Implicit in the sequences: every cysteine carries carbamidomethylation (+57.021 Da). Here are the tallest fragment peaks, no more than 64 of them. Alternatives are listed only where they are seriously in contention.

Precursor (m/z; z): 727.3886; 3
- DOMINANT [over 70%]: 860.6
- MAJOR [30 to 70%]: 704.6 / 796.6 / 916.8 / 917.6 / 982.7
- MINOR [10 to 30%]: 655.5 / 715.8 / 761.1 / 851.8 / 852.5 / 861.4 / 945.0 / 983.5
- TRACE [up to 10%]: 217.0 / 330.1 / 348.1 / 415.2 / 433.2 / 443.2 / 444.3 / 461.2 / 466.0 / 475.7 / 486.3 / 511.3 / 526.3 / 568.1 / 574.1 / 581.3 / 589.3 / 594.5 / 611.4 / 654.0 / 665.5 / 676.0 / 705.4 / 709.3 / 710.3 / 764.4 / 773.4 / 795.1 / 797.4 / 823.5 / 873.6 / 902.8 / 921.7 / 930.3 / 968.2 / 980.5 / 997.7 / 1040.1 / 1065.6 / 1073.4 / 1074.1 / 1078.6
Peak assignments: 348.1 [b3], 415.2 [y3], 433.2 [a4], 461.2 [b4], 589.3 [b5], 655.5 [y18(3+)], 676.0 [y12(2+)], 704.6 [y13(2+)], 761.1 [y14(2+)], 764.4 [b15(2+) or y6-H2O], 773.4 [b7], 796.6 [y15(2+)], 851.8 [y16-H2O(2+) or y16-NH3(2+)], 860.6 [y16(2+)], 916.8 [y17(2+)], 982.7 [y18(2+)], 1040.1 [y19(2+)]
Peptide call: TDMIQALGGVEGILEHTLFK(+8.01) [99%]
Modified residues: a heavy SILAC label on K20 | Molecular formula: C91[13C]6H158N22[15N]2O30S | Monoisotopic mass: 2179.1438 Da | Intensity explained: 63% | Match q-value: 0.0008 | Order not fixed by the main ion series: G9-T17, L18-K20

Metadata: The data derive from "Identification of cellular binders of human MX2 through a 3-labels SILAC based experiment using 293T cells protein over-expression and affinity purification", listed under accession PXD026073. Sample species: Homo sapiens. Experimental condition: strain: 293T; material: cell lysate; extract: streptavidin affinity purification. Cleavage enzyme: trypsin. Which instrument? LTQ Orbitrap Velos. Fragment tolerance: 0.5 m/z.